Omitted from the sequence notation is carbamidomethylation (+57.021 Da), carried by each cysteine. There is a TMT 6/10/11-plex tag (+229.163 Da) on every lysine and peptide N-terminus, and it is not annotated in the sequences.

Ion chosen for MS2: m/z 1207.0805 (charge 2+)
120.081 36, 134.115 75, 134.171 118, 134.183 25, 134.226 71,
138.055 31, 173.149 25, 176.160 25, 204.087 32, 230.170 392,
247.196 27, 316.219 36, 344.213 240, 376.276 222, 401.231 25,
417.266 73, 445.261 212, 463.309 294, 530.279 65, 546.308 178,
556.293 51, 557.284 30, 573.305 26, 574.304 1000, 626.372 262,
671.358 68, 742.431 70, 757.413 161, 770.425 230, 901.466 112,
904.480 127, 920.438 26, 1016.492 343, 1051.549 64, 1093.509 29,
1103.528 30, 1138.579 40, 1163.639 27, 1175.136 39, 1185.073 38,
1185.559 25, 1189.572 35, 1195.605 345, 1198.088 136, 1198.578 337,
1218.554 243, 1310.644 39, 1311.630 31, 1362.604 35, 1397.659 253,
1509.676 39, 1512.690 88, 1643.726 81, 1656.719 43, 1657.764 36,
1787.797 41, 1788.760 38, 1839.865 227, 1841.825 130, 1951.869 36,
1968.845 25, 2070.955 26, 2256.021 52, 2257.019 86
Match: NTEPVMDSDGSFFMYSK, near certain
PTMs: only the fixed ones
Chemical formula: C101[13C]8H163N21[15N]2O34S2
Precursor mass error: +3.4 ppm
Cleavages seen: 16 of 16
Order not fixed by the main ion series: none
Interpreted peaks:
- imm F, 120.08
- intact tag, 230.17
- a1, 316.22
- b1, 344.21
- y1, 376.28
- a2, 417.27
- b2, 445.26
- y2, 463.31
- a3, 546.31
- b3-H2O, 556.29
- b3, 574.30
- y3, 626.37
- b4, 671.36
- a5, 742.43
- y4, 757.41
- b5, 770.43
- b6, 901.47
- y5, 904.48
- y14 2+, 920.44
- b7, 1016.49
- y6, 1051.55
- b8, 1103.53
- y7, 1138.58
- y8, 1195.61
- b9, 1218.55
- b11, 1362.60
- y10, 1397.66
- b12, 1509.68
- y11, 1512.69
- y12, 1643.73
- b14, 1787.80
- y14, 1839.87
- y15-NH3, 1951.87

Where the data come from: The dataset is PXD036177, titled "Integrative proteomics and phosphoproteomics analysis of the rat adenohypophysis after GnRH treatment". Sample origin: Rattus norvegicus. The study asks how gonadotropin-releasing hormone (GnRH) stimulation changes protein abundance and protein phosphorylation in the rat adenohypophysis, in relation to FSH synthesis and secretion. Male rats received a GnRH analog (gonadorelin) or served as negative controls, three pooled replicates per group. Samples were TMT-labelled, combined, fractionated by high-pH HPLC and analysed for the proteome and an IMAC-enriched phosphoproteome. Conditions of this sample: material: adenohypophysis; multiplexed conditions: negative control and GnRH (gonadorelin) treated. The protein sample was treated with trypsin for digestion. Instrument used: Q Exactive HF. Fragmentation used: HCD.